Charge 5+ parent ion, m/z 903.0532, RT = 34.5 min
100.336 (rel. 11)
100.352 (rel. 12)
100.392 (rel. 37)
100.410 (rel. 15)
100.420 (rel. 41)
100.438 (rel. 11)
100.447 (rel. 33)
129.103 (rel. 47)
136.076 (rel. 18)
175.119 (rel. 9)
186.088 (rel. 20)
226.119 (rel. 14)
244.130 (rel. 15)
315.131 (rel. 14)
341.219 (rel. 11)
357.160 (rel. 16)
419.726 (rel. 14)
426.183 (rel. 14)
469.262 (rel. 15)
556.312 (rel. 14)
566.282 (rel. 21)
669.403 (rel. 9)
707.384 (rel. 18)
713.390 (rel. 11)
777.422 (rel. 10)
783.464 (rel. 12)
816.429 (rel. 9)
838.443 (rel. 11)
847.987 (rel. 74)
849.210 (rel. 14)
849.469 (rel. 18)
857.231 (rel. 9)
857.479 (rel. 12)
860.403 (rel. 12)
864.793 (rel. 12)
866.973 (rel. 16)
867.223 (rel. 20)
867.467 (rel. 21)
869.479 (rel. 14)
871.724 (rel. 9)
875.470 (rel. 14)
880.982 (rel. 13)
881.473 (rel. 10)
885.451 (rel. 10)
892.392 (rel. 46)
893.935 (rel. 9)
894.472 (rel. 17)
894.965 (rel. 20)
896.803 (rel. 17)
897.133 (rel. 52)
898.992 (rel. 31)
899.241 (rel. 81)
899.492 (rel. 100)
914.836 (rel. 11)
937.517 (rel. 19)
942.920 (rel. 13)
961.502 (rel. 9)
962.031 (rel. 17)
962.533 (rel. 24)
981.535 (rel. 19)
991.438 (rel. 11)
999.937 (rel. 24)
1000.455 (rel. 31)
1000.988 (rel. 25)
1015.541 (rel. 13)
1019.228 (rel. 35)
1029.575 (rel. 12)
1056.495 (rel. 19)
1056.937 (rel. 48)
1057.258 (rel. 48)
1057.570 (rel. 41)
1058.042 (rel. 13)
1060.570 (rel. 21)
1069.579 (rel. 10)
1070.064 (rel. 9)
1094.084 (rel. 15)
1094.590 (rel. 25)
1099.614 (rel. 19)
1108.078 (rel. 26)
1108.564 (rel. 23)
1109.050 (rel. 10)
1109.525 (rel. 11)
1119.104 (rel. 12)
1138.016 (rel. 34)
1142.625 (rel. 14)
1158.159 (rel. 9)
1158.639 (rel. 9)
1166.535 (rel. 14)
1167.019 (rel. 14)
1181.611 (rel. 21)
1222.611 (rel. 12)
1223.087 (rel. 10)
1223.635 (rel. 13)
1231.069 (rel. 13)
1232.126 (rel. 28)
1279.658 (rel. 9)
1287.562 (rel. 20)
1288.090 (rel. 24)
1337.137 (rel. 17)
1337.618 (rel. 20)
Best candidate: FGVRDAVAQAKPVLLEPMQSVYINTPQDYM[Oxidation]GDGMKEINNR
P(correct): 80%
Also possible: FGVRDAVAQAKPVLLEPMQSVYINTPQDYMGDGM[Oxidation]KEINNR [5%]
Too few site-determining ions to place the modification firmly.
Source protein: Elongation factor 2 (fusA, Q6LXI2) | Location: 615-654 | Taxon: Methanococcus maripaludis | Observed mass: 4510.230 Da
Marked peaks, assuming the first: 175.119 y1, 961.502 y8, 892.392 y15^2+, 942.920 y16^2+, 999.937 y17^2+, 1056.495 y18^2+, 1138.016 y19^2+, 1231.069 y21^2+, 816.429 b8, 1015.541 b10, 783.464 b15^2+, 847.987 b16^2+, 962.031 b18^2+, 1069.579 b20^2+, 713.390 b20^3+, 1119.104 b21^2+, 991.438 y17-NH3^2+, 1223.635 b12-NH3, 1060.570 b20-H2O^2+, 136.076 immonium Y, 962.533 b18^2+ isotope

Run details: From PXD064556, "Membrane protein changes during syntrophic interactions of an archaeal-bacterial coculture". Species listed for the study: Nitratidesulfovibrio vulgaris str. Hildenborough and Methanococcus maripaludis S2. The sample: treatment: monoculture; material: whole cells; medium: CCMA medium, anaerobic, 37 °C; time: stationary phase. Cleaved with trypsin. The peptide ions were fragmented by HCD; the mass spectrometer was Orbitrap Exploris 480.